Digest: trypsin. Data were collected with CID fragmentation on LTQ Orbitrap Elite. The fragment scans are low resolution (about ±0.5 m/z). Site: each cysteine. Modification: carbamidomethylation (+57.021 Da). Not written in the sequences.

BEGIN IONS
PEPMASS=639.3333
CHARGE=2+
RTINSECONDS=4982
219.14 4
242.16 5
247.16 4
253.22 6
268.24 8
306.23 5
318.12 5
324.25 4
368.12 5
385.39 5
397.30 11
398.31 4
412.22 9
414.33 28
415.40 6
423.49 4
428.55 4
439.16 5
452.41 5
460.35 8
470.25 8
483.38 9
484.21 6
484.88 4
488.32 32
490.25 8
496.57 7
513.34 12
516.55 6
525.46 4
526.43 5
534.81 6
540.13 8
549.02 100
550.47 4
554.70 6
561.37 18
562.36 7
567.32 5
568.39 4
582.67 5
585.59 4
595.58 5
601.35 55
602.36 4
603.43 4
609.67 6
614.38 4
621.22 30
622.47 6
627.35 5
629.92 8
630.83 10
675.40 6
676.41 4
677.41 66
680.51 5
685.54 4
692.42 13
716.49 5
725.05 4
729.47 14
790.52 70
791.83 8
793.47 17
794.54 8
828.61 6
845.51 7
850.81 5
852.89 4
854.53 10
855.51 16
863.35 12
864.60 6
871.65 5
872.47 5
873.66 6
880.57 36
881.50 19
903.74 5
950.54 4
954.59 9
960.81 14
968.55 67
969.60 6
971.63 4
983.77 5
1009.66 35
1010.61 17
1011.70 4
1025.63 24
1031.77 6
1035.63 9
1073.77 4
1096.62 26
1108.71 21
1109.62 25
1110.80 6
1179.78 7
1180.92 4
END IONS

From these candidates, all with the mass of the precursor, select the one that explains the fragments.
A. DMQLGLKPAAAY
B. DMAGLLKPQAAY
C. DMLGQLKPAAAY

B fits best.

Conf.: secure, 99%
Identified fragments:
219.14 → a2
247.16 → b2
253.22 → y2
306.23 → y3-H2O
318.12 → b3
324.25 → y3
460.35 → a5
470.25 → b5-H2O
488.32 → b5
513.34 → b10++
549.02 → b11++
601.35 → b6
602.36 → b6 isotope
677.41 → y6
729.47 → b7
790.52 → y7
954.59 → b9
1025.63 → b10
1096.62 → b11